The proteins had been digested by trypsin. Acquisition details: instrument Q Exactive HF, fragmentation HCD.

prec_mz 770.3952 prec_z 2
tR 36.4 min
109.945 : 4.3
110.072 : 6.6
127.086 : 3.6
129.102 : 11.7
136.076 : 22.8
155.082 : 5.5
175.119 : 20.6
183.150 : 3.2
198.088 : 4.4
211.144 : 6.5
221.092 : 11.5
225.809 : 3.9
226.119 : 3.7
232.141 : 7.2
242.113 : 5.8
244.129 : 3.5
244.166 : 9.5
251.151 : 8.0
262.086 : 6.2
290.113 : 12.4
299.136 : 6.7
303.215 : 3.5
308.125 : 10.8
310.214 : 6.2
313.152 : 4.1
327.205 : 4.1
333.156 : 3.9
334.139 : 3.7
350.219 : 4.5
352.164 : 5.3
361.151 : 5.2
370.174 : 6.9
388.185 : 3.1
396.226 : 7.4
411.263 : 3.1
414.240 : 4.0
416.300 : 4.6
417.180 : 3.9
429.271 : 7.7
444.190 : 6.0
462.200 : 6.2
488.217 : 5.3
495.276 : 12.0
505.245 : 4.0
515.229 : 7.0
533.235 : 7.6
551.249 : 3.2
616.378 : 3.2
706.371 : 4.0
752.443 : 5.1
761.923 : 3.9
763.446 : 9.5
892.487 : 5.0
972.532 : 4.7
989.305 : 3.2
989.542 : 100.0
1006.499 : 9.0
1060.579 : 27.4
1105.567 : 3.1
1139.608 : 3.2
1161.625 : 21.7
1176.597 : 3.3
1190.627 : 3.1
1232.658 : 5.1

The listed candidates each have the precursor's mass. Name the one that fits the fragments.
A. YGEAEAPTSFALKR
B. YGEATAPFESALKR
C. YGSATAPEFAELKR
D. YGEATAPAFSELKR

Answer: C
b and y ions that find a matching peak: 4 for A, 4 for B, 14 for C and 4 for D.

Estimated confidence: firm
Matched peaks:
y1	175.119
y2	303.215
y3	416.300
y5	616.378
y6	763.446
y7	892.487
y8	989.542
y8^2	495.276
y9	1060.579
y10	1161.625
y11	1232.658
b2	221.092
b3	308.125
b6	551.249
b3-18	290.113
b4-18	361.151
b5-18	462.200
b6-18	533.235
int ATA-18	226.119
int ATA	244.129
Imm-Y	136.076